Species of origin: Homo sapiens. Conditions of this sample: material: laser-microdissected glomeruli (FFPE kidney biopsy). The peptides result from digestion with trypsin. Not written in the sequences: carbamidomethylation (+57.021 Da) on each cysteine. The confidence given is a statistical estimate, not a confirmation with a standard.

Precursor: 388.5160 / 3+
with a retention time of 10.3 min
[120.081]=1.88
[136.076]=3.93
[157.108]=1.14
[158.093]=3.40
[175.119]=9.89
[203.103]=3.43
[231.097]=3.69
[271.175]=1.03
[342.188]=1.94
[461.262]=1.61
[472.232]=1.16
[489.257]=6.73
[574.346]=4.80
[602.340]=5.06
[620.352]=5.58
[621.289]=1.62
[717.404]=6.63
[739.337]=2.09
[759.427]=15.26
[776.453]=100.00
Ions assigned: y1 +R (175.119) | y5 (621.289) | y1-H2O (157.108) | y1-NH3 (158.093) | Imm-Y (136.076)
Putative IDs:
#1 YELHSETQ[Deamidated]R | 55%
#2 other | 45%